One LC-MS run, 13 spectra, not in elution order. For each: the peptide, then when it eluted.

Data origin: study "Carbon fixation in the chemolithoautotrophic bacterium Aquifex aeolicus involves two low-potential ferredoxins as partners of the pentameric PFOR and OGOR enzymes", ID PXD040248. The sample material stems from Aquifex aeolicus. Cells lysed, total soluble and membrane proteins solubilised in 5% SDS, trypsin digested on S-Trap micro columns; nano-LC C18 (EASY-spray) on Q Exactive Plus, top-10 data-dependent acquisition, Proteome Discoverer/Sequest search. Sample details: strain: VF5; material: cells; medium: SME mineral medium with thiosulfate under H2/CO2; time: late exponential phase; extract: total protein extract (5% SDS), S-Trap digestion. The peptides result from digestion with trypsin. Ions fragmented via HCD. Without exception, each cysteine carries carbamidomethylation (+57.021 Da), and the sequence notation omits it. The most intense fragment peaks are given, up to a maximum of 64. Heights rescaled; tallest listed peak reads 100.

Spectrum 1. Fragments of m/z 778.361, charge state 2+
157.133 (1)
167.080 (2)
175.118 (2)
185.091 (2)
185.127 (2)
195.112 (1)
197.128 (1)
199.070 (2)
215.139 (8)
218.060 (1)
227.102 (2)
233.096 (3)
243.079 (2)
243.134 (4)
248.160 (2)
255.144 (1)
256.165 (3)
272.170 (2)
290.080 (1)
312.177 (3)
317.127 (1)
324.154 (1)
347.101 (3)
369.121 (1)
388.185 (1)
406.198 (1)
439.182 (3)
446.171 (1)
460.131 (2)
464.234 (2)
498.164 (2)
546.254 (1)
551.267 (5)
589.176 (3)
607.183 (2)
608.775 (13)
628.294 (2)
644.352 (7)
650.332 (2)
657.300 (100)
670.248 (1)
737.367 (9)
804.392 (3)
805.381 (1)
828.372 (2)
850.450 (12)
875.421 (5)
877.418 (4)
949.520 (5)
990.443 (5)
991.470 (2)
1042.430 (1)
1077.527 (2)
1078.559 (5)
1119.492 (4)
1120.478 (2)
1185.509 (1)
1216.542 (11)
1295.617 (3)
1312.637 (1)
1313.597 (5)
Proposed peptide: EIPPEDACPQFPR
Reliability: confident, 99%
Peak annotations:
mz,ion
175.118,y1+
195.112,int(PP)
215.139,a2+
227.102,int(PE)
243.134,b2+
255.144,y2-NH3+
272.170,y2+
324.154,int(PPE)
347.101,int(DAC)
439.182,int(PPED)
608.775,y10++
644.352,y5+
657.300,y11++
670.248,int(PPEDAC)
804.392,y6+
875.421,y7+
990.443,y8+
1119.492,y9+
1216.542,y10+
1313.597,y11+
Retention time: 93.1 min

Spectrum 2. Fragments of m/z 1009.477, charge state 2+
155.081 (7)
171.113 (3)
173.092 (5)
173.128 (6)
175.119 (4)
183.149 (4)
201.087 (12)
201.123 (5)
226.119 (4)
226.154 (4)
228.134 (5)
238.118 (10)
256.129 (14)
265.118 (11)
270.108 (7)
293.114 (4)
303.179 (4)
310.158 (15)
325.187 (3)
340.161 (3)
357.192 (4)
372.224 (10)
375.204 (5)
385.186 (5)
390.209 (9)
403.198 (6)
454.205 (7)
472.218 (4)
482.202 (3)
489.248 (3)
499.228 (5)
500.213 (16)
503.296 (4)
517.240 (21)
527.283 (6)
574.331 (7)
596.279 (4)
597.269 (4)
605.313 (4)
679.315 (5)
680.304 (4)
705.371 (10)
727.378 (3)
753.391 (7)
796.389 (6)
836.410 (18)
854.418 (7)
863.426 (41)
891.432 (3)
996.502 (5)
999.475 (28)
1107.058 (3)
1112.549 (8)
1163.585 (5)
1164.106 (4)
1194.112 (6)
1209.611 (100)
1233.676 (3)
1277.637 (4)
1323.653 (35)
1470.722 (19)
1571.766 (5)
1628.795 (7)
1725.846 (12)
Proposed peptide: EYPGTFNPIYMMAISGAR
Reliability: confident, 99%
Peak annotations:
mz,ion
155.081,int(PG)
173.128,int(IS-CO)
175.119,y1+
201.123,int(IS)
238.118,int(PGT-H2O)
256.129,int(PGT)
265.118,a2+
293.114,b2+
303.179,y3+
325.187,int(NPI)
390.209,y4+
403.198,int(PGTF)
503.296,y5+
517.240,int(PGTFN)
574.331,y6+
605.313,y11++
705.371,y7+
836.410,y8+
854.418,y16-H2O++
863.426,y16++
999.475,y9+
1112.549,y10+
1209.611,y11+
1323.653,y12+
1470.722,y13+
1571.766,y14+
1628.795,y15+
1725.846,y16+
Retention time: 140.2 min

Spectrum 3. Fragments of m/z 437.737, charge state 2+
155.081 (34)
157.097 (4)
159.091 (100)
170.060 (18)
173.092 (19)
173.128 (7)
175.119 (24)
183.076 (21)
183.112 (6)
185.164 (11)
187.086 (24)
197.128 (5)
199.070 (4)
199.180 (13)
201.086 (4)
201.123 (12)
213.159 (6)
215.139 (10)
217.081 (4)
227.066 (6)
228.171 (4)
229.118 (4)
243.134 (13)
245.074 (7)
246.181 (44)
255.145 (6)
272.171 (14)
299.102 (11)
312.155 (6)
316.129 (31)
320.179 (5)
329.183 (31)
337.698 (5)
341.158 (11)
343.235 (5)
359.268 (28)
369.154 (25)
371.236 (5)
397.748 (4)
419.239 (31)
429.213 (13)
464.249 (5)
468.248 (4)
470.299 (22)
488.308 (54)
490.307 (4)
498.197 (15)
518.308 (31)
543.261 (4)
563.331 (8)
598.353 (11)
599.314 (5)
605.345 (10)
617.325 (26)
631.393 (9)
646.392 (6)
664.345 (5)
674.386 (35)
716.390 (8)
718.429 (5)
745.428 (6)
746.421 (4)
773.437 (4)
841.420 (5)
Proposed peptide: EAWEIVK
Reliability: probable, 95%
Peak annotations:
mz,ion
159.091,imm W
173.092,a2+
183.076,b2-H2O+
185.164,int(IV-CO)
201.086,b2+
213.159,int(IV)
215.139,int(EI-CO)
228.171,y2-H2O+
243.134,int(EI)
246.181,y2+
316.129,int(WE)
329.183,y5-NH3++
337.698,y5++
359.268,y3+
369.154,b3-H2O+
429.213,int(WEI)
470.299,y4-H2O+
488.308,y4+
498.197,b4-H2O+
674.386,y5+
745.428,y6+
Retention time: 79.2 min

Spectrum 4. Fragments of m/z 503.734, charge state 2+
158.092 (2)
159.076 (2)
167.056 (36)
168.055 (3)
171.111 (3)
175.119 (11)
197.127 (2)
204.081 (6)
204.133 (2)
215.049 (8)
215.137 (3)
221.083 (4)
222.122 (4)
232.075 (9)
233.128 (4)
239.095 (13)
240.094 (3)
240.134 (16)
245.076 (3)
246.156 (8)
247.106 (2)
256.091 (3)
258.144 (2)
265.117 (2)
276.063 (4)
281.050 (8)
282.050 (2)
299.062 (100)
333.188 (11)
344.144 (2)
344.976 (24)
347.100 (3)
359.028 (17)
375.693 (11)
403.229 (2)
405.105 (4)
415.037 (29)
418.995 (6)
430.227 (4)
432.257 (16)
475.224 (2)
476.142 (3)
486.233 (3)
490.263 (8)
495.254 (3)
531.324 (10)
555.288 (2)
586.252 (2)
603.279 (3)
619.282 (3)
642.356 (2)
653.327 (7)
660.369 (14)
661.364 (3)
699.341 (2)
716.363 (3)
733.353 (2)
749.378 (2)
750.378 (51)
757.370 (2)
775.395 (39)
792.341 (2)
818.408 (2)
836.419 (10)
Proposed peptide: ACDEVVGTR
Reliability: confident, 99%
Peak annotations:
mz,ion
158.092,y1-NH3+
175.119,y1+
204.081,a2+
232.075,b2+
333.188,y3+
344.144,int(DEV)
347.100,b3+
405.105,int(CDE)
432.257,y4+
476.142,b4+
531.324,y5+
642.356,y6-H2O+
660.369,y6+
775.395,y7+
Likely co-fragmented peptide: EKPYSIDR/2 at m/z 504.26, with b2+ 258.144, y3+ 403.229, y4+ 490.263, y5+ 653.327, y6+ 750.378
Retention time: 29.2 min

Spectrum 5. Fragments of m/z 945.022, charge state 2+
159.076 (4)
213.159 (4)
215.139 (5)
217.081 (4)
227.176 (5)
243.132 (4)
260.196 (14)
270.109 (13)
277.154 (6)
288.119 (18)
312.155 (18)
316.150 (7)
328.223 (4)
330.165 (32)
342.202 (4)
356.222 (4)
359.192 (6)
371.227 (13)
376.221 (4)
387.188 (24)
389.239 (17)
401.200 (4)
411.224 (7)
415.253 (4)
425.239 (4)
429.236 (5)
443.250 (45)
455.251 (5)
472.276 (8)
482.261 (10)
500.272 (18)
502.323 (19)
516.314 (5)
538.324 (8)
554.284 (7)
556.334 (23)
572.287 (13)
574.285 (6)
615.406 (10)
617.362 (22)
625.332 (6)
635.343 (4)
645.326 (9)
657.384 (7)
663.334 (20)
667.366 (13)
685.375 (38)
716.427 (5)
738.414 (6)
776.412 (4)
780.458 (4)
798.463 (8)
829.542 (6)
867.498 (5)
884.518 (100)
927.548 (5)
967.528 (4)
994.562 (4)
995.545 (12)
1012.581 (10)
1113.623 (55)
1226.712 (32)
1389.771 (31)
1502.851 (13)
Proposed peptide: ASEVLYITQPAVTQQIK
Reliability: confident, 99%
Peak annotations:
mz,ion
159.076,b2+
213.159,int(VL)
215.139,int(IT)
217.081,int(SE)
260.196,y2+
270.109,b3-H2O+
277.154,int(LY)
288.119,b3+
316.150,int(SEV)
342.202,int(EVL)
359.192,a4+
371.227,y3-NH3+
376.221,int(VLY)
387.188,b4+
429.236,int(SEVL)
472.276,a5+
482.261,b5-H2O+
500.272,b5+
516.314,y4+
617.362,y5+
625.332,int(PAVTQQ)
635.343,a6+
645.326,b6-H2O+
663.334,b6+
716.427,y6+
776.412,b7+
867.498,y8-NH3+
884.518,y8+
994.562,y9-H2O+
995.545,y9-NH3+
1012.581,y9+
1113.623,y10+
1226.712,y11+
1389.771,y12+
1502.851,y13+
Retention time: 117.7 min

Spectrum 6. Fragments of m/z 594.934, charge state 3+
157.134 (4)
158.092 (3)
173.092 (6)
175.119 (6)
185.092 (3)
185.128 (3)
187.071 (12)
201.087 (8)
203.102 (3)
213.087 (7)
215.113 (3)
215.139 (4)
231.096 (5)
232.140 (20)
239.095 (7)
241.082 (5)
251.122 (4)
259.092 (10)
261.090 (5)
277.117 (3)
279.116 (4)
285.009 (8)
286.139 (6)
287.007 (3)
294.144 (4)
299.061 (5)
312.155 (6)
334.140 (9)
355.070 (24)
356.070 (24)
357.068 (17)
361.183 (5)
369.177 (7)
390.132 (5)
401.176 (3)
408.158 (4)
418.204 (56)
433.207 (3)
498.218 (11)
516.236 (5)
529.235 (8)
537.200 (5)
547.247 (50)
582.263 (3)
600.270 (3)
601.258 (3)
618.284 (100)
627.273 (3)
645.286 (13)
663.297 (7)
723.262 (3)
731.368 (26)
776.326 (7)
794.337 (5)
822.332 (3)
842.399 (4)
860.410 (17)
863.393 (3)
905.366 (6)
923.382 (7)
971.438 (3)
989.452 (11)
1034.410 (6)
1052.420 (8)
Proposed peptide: ETVGEFMEEIAEGEGR
Reliability: confident, 99%
Peak annotations:
mz,ion
157.134,int(IA-CO)
158.092,y1-NH3+
173.092,int(AE-CO)
175.119,y1+
185.128,int(IA)
187.071,int(GE)
201.087,int(AE)
203.102,a2+
213.087,b2-H2O+
215.113,y2-NH3+
231.096,b2+
232.140,y2+
241.082,int(EE-H2O)
251.122,int(FM-CO)
259.092,int(EE)
261.090,int(ME)
277.117,int(EF)
279.116,int(FM)
286.139,int(VGE)
312.155,b3-H2O+
334.140,int(GEF)
361.183,y3+
369.177,b4-H2O+
390.132,int(MEE)
401.176,y4-NH3+
408.158,int(EFM)
418.204,y4+
433.207,int(VGEF)
498.218,b5-H2O+
529.235,y5-H2O+
537.200,int(EFME)
547.247,y5+
600.270,y6-H2O+
601.258,y6-NH3+
618.284,y6+
645.286,b6-H2O+
663.297,b6+
731.368,y7+
776.326,b7-H2O+
794.337,b7+
842.399,y8-H2O+
860.410,y8+
905.366,b8-H2O+
923.382,b8+
971.438,y9-H2O+
989.452,y9+
1034.410,b9-H2O+
1052.420,b9+
Retention time: 139.2 min

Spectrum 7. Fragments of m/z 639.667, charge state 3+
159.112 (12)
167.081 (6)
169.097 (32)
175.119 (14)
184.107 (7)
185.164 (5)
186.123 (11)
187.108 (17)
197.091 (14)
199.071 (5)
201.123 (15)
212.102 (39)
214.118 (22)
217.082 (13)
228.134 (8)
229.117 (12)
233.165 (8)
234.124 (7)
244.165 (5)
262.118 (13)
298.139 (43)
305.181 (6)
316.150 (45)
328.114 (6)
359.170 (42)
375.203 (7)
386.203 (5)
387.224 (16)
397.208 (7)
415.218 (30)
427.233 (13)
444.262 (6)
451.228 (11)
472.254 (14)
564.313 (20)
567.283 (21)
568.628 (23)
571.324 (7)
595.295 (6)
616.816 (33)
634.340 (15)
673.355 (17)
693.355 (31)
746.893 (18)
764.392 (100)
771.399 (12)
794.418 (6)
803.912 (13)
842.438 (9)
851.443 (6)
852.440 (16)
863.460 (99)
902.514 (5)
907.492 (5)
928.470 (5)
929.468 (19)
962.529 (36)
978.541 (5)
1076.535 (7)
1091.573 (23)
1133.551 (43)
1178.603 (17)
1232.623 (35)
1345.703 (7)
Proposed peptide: VNPNFIVGFSAHSLESAK
Reliability: confident, 99%
Peak annotations:
mz,ion
186.123,a2+
197.091,b2-NH3+
201.123,y2-NH3+
214.118,b2+
305.181,y3+
359.170,int(PNF)
375.203,int(NFI)
386.203,y7++
472.254,int(PNFI)
567.283,y11++
568.628,y16+++
571.324,int(PNFIV)
616.816,y12++
634.340,y6+
673.355,y13++
746.893,y14++
771.399,y7+
803.912,y15++
842.438,y8+
852.440,y16++
929.468,y9+
1076.535,y10+
1133.551,y11+
1232.623,y12+
1345.703,y13+
Likely co-fragmented peptide: VSEVVAEIFER/2 at m/z 639.34, with y1+ 175.119, b2+ 187.108, b3+ 316.150, b4+ 415.218, y3+ 451.228, y4+ 564.313, y5+ 693.355, y6+ 764.392, y7+ 863.460, y8+ 962.529, y9+ 1091.573, y10+ 1178.603
Retention time: 124.8 min

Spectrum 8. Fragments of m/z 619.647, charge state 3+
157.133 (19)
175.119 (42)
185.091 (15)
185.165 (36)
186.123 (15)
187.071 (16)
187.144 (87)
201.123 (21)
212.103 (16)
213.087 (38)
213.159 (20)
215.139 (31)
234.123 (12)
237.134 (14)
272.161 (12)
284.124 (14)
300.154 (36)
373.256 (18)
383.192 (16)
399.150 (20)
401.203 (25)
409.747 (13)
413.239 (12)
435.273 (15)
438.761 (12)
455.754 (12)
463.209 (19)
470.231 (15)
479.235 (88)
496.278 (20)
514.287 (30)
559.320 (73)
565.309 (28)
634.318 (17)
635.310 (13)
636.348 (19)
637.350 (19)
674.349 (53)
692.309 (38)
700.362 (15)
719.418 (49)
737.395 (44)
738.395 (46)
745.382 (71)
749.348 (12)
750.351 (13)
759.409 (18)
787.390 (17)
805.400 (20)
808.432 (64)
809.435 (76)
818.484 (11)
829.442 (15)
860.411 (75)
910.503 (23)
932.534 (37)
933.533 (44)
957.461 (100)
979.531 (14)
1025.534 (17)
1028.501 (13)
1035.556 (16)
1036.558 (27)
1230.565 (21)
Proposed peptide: TIGEIISDAPDADGEVVR
Reliability: confident, 99%
Peak annotations:
mz,ion
175.119,y1+
185.091,int(PD-CO)
187.071,int(GE)
187.144,a2+
201.123,int(IS)
213.087,int(PD)
215.139,b2+
272.161,b3+
284.124,int(DAP)
300.154,int(IGE)
373.256,y3+
383.192,b4-H2O+
399.150,int(DAPD)
401.203,b4+
413.239,int(IGEI)
470.231,y9-H2O++
479.235,y9++
496.278,b5-H2O+
514.287,b5+
559.320,y5+
674.349,y6+
745.382,y7+
860.411,y8+
957.461,y9+
1028.501,y10+
1230.565,y12+
Likely co-fragmented peptide: HVVVIGGGVGGIATAYNLR/3 at m/z 618.35, with b2+ 237.134, b4+ 435.273, y4+ 565.309, y5+ 636.348, b8+ 719.418, y6+ 737.395, y7+ 808.432, b9+ 818.484, b11+ 932.534, y10+ 1035.556
Retention time: 120.0 min

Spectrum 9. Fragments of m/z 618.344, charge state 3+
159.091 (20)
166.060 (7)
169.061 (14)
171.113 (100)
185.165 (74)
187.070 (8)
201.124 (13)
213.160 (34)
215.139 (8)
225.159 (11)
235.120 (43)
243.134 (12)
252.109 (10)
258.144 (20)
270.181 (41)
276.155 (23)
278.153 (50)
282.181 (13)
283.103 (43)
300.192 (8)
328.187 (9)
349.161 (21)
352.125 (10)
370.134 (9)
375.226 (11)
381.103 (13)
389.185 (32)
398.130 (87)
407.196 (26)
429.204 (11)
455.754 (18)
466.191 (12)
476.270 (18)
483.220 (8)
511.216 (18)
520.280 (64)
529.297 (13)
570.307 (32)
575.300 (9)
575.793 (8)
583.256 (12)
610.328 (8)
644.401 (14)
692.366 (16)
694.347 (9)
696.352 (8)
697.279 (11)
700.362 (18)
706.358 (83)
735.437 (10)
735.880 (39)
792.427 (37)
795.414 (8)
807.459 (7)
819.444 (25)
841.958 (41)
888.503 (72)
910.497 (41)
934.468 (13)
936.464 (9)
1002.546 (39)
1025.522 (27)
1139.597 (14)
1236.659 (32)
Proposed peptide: AVVISFPHNPTTITVEK
Reliability: confident, 99%
Peak annotations:
mz,ion
171.113,b2+
258.144,y2-H2O+
270.181,b3+
276.155,y2+
282.181,int(VIS-H2O)
300.192,int(VIS)
349.161,int(PHN)
375.226,y3+
476.270,y4+
570.307,y10++
692.366,y12++
735.880,y13++
792.427,y14++
841.958,y15++
888.503,y8+
1002.546,y9+
1139.597,y10+
1236.659,y11+
Likely co-fragmented peptide: EGNDLWLEMK/2 at m/z 617.79, with b2+ 187.070, y2+ 278.153, y3+ 407.196, y4+ 520.280, y5+ 706.358, y6+ 819.444, y7+ 934.468
Retention time: 113.1 min

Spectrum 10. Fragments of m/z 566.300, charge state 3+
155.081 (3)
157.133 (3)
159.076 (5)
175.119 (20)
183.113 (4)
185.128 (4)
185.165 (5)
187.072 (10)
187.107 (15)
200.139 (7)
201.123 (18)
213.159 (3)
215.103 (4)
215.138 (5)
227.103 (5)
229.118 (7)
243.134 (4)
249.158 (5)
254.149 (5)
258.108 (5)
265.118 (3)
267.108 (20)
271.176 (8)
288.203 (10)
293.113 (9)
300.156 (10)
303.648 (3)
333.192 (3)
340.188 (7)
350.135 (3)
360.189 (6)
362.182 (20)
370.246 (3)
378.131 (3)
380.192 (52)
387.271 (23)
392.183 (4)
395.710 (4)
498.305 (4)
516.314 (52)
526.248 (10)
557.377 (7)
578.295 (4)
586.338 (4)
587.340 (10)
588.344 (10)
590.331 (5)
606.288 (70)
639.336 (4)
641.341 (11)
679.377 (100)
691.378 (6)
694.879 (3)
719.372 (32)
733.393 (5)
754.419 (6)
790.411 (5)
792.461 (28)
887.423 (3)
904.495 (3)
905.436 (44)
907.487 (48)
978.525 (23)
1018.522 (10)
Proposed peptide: HEIPELADLYEVLR
Reliability: confident, 99%
Peak annotations:
mz,ion
157.133,int(LA-CO)
159.076,int(AD-CO)
175.119,y1+
185.128,int(LA)
185.165,int(VL-CO)
187.072,int(AD)
201.123,int(DL-CO)
213.159,int(VL)
215.138,int(EI-CO)
227.103,int(PE)
229.118,int(DL)
243.134,int(EI)
265.118,int(YE-CO)
267.108,b2+
271.176,y2-NH3+
288.203,y2+
293.113,int(YE)
300.156,int(LAD)
303.648,b5++
340.188,y5++
360.189,b6++
362.182,b3-H2O+
370.246,y3-NH3+
380.192,b3+
387.271,y3+
392.183,int(DLY)
395.710,b7++
498.305,y4-H2O+
516.314,y4+
526.248,int(PELAD)
578.295,a5+
606.288,b5+
639.336,int(PELADL)
679.377,y5+
691.378,a6+
719.372,b6+
790.411,b7+
792.461,y6+
887.423,b8-H2O+
905.436,b8+
907.487,y7+
978.525,y8+
1018.522,b9+
Retention time: 135.8 min

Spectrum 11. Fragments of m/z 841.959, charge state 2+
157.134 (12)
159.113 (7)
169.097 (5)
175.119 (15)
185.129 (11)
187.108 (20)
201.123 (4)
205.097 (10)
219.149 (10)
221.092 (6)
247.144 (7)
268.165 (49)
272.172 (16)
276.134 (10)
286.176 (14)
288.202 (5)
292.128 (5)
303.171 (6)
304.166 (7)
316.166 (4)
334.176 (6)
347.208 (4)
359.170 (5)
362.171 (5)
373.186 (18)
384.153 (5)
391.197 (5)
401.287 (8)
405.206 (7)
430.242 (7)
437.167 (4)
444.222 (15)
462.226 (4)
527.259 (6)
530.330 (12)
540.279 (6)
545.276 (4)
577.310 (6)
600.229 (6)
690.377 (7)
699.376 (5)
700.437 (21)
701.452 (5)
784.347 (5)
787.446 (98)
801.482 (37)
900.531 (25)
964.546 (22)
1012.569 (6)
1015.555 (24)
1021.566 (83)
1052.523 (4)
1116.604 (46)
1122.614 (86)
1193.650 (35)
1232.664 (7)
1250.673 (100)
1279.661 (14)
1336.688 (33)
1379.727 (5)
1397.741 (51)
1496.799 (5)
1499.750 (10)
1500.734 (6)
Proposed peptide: VSVFGATGYTGIELLR
Reliability: confident, 99%
Peak annotations:
mz,ion
159.113,a2+
169.097,b2-H2O+
175.119,y1+
187.108,b2+
205.097,int(FG)
219.149,int(VF-CO)
221.092,int(GY)
247.144,int(VF)
268.165,b3-H2O+
276.134,int(FGA)
286.176,b3+
288.202,y2+
304.166,int(VFG)
316.166,int(SVF-H2O)
334.176,int(SVF)
391.197,int(SVFG)
401.287,y3+
530.330,y4+
699.376,y13++
700.437,y6+
801.482,y7+
964.546,y8+
1021.566,y9+
1122.614,y10+
1193.650,y11+
1232.664,y12-H2O+
1250.673,y12+
1379.727,y13-H2O+
1397.741,y13+
1496.799,y14+
Likely co-fragmented peptide: ALYGYTDIPIFGTPR/2 at m/z 842.44, with b2+ 185.129, y2+ 272.172, y4+ 430.242, y5+ 577.310, b7+ 784.347, y7+ 787.446, y8+ 900.531, y9+ 1015.555, y10+ 1116.604, y11+ 1279.661, y12+ 1336.688, y13+ 1499.750
Retention time: 135.5 min

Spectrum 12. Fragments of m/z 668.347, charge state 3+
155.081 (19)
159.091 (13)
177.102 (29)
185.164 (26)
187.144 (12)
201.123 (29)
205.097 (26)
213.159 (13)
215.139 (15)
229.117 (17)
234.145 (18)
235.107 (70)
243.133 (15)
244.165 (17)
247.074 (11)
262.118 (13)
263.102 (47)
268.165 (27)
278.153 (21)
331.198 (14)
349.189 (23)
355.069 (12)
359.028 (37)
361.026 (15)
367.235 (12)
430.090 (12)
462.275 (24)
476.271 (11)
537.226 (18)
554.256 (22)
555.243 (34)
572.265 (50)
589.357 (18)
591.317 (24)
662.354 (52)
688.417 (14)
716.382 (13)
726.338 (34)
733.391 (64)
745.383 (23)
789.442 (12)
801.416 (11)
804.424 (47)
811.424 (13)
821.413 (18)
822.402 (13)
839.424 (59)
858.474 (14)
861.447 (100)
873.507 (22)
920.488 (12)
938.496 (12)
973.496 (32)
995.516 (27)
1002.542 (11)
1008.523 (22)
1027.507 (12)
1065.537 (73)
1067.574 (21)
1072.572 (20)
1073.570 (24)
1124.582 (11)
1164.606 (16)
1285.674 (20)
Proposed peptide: AGTENVPGIVGFGAAAELAMK
Reliability: confident, 99%
Peak annotations:
mz,ion
155.081,int(PG)
177.102,int(GF-CO)
185.164,int(IV-CO)
205.097,int(GF)
213.159,int(IV)
215.139,int(EL-CO)
243.133,int(EL)
262.118,int(GFG)
268.165,int(PGI)
278.153,y2+
349.189,y3+
367.235,int(VPGI)
462.275,y4+
554.256,b6-H2O+
555.243,b6-NH3+
572.265,b6+
591.317,y5+
662.354,y6+
716.382,y15++
726.338,b8+
733.391,y7+
804.424,y8+
811.424,a9+
821.413,b9-H2O+
822.402,b9-NH3+
839.424,b9+
861.447,y9+
920.488,b10-H2O+
938.496,b10+
995.516,b11+
1008.523,y10+
1065.537,y11+
1124.582,b12-H2O+
1164.606,y12+
Likely co-fragmented peptide: DFVDLWDLSPK/2 at m/z 667.83, with y2+ 244.165, b2+ 263.102, y3+ 331.198, y6+ 745.383, y7+ 858.474, y8+ 973.496, y9+ 1072.572
Retention time: 141.6 min

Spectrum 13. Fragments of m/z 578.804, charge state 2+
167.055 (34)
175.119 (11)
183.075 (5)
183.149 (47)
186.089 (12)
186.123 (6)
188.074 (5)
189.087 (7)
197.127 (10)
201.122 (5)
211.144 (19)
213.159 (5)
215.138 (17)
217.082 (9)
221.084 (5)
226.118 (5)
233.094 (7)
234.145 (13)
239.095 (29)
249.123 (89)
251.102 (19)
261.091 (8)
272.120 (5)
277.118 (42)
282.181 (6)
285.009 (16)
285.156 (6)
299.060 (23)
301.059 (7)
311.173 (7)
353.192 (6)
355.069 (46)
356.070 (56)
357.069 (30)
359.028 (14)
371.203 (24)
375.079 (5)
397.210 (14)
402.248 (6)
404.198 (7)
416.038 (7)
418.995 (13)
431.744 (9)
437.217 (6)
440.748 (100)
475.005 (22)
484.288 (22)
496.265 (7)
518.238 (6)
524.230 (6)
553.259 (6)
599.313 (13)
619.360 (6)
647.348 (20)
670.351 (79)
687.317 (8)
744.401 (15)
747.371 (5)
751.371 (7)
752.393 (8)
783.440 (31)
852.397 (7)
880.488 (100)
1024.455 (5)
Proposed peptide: FEPLADIHSK
Reliability: confident, 99%
Peak annotations:
mz,ion
183.149,int(PL-CO)
211.144,int(PL)
234.145,y2+
249.123,a2+
277.118,b2+
282.181,int(PLA)
353.192,y3-H2O+
371.203,y3+
397.210,int(PLAD)
431.744,y8-H2O++
437.217,int(ADIH)
440.748,y8++
484.288,y4+
496.265,y9-H2O++
599.313,y5+
647.348,int(PLADIH)
670.351,y6+
783.440,y7+
880.488,y8+
Retention time: 68.5 min